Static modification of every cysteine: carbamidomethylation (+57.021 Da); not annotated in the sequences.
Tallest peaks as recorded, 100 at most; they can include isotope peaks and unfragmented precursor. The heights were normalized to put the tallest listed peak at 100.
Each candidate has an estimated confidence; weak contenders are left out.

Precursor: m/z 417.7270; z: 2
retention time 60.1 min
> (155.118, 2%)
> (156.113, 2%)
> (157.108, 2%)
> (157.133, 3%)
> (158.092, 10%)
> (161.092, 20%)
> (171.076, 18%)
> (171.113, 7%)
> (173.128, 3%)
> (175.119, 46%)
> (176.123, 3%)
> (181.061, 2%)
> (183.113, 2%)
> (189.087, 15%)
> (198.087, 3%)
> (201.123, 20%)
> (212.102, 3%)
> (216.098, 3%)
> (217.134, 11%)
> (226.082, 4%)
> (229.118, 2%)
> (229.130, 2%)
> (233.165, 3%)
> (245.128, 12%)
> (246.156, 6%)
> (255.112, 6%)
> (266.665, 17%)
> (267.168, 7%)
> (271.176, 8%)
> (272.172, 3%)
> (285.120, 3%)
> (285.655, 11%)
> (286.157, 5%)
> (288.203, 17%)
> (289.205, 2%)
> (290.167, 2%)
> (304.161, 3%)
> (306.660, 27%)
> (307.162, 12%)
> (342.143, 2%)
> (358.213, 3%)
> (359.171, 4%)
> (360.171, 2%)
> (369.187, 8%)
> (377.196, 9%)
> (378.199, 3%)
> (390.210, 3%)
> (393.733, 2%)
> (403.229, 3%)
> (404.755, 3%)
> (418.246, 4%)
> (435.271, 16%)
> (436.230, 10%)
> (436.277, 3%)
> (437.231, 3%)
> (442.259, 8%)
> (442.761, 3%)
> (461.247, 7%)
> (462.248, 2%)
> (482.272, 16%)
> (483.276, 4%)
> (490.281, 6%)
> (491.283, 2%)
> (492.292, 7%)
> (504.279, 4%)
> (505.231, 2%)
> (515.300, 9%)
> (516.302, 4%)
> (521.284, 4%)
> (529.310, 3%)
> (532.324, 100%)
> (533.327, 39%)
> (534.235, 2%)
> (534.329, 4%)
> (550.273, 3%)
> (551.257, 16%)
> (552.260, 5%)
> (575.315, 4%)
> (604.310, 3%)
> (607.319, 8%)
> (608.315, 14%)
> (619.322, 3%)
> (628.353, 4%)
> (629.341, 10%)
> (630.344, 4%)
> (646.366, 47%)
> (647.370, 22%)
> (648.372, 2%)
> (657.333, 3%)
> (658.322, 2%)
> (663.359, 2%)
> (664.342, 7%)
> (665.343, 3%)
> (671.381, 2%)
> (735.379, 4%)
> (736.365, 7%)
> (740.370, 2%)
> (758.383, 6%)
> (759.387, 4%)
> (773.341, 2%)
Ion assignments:
y1+: 175.119
y2+: 288.203
y3+: 435.271
y4+: 532.324
y4++: 266.665
y5+: 646.366
b2+: 189.087
y1-H2O+: 157.108
y1-NH3+: 158.092
y2-NH3+: 271.176
y4-NH3+: 515.300
y5-NH3+: 629.341
b2-H2O+: 171.076
b3-H2O+: 285.120
a2+: 161.092
int TN-H2O: 198.087
int NP: 212.102
int TN: 216.098
int PF-CO: 217.134
int PF: 245.128
int PFL: 358.213
int NPF: 359.171
y1+ M+1: 176.123
y4++ M+1: 267.168
y2+ M+1: 289.205
int NPF M+1: 360.171
y3+ M+1: 436.277
y4-NH3+ M+1: 516.302
y4+ M+1: 533.327
y4+ M+2: 534.329
y5-NH3+ M+1: 630.344
y5+ M+1: 647.370
y5+ M+2: 648.372
Best candidate: STNPFLR
Confidence: secure
Precursor error: -0.1 ppm; Explained intensity: 57%; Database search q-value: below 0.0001; Protein match: Hydroxyacylglutathione hydrolase (gloB, Q5LNN5); Protein's organism: Ruegeria pomeroyi; Precursor neutral mass: 833.439 Da; Order not shown by the fragments: S1-T2

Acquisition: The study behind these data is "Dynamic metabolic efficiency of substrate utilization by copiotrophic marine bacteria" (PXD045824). Species in the dataset: Alteromonas macleodii and Ruegeria pomeroyi DSS-3. Sample conditions: strain: DSS-3; material: cells; medium: glucose + acetate. Proteolysis: trypsin. Spectra were acquired on Orbitrap Fusion.